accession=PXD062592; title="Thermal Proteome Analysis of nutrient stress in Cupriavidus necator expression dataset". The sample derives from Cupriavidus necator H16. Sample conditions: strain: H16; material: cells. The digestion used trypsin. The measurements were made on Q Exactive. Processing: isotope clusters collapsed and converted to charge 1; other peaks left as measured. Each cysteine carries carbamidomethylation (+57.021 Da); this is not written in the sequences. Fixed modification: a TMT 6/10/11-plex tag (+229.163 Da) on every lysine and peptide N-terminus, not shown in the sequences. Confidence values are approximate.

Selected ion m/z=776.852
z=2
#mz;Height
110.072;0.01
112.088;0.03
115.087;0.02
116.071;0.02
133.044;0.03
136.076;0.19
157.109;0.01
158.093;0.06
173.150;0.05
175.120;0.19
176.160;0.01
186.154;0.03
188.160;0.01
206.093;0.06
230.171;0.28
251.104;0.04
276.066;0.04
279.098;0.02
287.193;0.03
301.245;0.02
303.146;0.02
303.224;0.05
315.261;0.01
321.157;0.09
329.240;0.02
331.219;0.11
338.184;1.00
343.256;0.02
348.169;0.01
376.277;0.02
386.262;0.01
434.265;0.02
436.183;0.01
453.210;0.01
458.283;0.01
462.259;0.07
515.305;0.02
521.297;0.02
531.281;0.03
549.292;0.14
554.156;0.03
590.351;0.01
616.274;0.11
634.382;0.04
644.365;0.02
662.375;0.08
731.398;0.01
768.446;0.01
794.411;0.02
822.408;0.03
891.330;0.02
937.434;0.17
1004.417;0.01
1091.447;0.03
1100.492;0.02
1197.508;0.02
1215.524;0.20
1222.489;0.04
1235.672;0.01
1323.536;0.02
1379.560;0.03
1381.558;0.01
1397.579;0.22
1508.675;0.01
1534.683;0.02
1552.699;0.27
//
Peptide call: TMSICDYDYR (0.99)
Modifications: only the fixed ones | Formula: C63[13C]4H102N15[15N]O22S2 | Monoisotopic mass: 1551.6901 Da | Share of listed intensity explained: 82% | Bond coverage: 9 of 9 | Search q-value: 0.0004 | Source protein: ATP-dependent Clp protease ATP-binding subunit (clpC2, Q0K1F3) | Measured neutral mass: 1551.689 Da | Order taken from the database: none
Matched peaks: Imm-R-NH3 112.088 | Imm-C(cam) 133.044 | Imm-Y 136.076 | y1-H2O 157.109 | y1-NH3 158.093 | y1 175.120 | whole tag 230.171 | internal DY-CO 251.104 | internal CD 276.066 | internal DY 279.098 | a1 303.224 | y2-NH3 321.157 | b1 331.219 | y2 338.184 | a2 434.265 | y3-NH3 436.183 | y3 453.210 | b2 462.259 | a3 521.297 | b3-H2O 531.281 | b3 549.292 | internal CDYD 554.156 | y4 616.274 | a4 634.382 | b4-H2O 644.365 | b4 662.375 | a5 794.411 | b5 822.408 | y6 891.330 | b6 937.434 | y7 1004.417 | y8 1091.447 | b7 1100.492 | b8-H2O 1197.508 | b8 1215.524 | y9 1222.489 | parent 1552.699